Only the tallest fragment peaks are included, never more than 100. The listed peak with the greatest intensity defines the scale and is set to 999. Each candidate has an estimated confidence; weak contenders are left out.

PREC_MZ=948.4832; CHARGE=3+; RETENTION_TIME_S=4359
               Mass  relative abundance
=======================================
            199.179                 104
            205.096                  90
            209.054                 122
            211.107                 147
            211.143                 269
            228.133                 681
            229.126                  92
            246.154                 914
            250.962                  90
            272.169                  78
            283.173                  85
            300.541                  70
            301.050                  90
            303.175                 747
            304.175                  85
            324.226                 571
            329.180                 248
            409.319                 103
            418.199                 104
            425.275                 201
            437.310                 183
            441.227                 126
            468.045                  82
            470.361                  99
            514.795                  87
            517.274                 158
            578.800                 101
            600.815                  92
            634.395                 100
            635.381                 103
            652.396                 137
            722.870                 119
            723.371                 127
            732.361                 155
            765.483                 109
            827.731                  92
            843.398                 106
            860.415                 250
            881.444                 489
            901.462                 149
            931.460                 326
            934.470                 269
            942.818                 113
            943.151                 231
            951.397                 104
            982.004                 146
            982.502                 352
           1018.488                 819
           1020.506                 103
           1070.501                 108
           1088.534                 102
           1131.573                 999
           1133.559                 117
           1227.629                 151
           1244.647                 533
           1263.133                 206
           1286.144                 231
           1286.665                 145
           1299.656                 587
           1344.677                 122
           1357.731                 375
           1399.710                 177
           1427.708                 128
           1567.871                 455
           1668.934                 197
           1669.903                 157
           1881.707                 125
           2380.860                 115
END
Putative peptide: FGVPIRDEELAATPFYRPPAGSPEAR [90%]
Modified residues: none; Elemental formula: C129H195N35O38; Calculated mass: 2842.4402 Da; Share of listed intensity explained: 26%; Observed mass: 2842.428 Da; Order not shown by the fragments: F1-G2, V3-L10, A12-T13, P14-F15, Y16-R17, P18-E24, A25-R26
Fragment ions: 246.15 y2; 1299.66 b24++; 881.44 y9; 943.15 prec-NH3+++ 13C; 1399.71 b13; 1227.63 b11; 982.00 b17++; 652.40 b6-H2O; 1427.71 y13-NH3; 723.37 y13++ 13C; 441.23 y9++; 722.87 y13++; 942.82 prec-NH3+++; 1020.51 y10-NH3; 578.80 b10++; 229.13 y2-NH3; 600.82 y11++; 205.10 b2

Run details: The sample comes from Nitrospira moscoviensis. The sample: run type: fraction series; strain: M-1; genome: NZ_CP011801.1; material: cells; medium: NOB mineral salts medium with nitrite; setting: membrane bioreactor, steady state; extract: soluble protein fraction, high pH reversed-phase fractionated; fraction: high pH fraction 6. Digested with trypsin. Instrument for these spectra: Q Exactive.